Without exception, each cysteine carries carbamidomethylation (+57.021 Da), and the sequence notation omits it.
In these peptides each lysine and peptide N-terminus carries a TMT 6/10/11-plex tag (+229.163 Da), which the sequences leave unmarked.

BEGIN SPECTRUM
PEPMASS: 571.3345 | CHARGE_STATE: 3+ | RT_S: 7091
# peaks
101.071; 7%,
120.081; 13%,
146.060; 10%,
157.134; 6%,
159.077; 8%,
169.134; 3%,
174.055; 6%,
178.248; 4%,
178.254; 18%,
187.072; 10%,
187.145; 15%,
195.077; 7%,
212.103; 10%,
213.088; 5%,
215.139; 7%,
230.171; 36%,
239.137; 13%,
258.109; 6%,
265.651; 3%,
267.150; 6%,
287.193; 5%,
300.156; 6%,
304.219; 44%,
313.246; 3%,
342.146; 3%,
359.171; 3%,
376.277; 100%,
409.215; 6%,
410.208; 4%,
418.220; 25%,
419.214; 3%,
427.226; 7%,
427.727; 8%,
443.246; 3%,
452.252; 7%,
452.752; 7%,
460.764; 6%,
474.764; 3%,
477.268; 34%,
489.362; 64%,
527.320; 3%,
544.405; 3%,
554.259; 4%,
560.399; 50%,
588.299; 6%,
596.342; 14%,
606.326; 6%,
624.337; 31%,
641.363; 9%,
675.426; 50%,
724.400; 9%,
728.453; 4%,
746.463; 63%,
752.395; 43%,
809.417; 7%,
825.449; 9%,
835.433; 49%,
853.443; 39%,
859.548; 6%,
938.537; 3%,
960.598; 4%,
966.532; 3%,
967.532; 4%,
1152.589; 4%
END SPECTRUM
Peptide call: GW[Trp->Kynurenin]FQTIADALK [90%]
Mods: oxidation to kynurenine on W2; Theoretical neutral mass: 1710.9711 Da; Matched intensity: 73%; Bond coverage: 10 of 10; Organism: Desulfitobacterium hafniense; Stretches of unproven order: none
Ion assignments:
  101.07 Q immonium
  120.08 F immonium
  159.08 internal AD-CO
  187.07 internal AD
  187.15 internal TI-CO
  215.14 internal TI
  230.17 whole tag
  258.11 internal ADA
  287.19 b1
  300.16 internal IAD
  376.28 y1
  477.27 b2
  489.36 y2
  560.40 y3
  596.34 a3
  606.33 b3-H2O
  624.34 b3
  675.43 y4
  724.40 a4
  728.45 y5-H2O
  746.46 y5
  752.40 b4
  825.45 a5
  835.43 b5-H2O
  853.44 b5
  859.55 y6
  938.54 a6
  960.60 y7
  966.53 b6
  1152.59 b8

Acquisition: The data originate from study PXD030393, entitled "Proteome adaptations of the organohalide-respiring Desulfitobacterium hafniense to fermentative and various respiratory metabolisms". The sample derives from Desulfitobacterium hafniense DCB-2. Sample conditions: strain: DCB-2; material: cells; extract: OFF-Gel peptide fraction; fraction: 05. Peptides were generated by digestion with trypsin. Spectra were acquired by HCD fragmentation; the instrument was Orbitrap Fusion Lumos.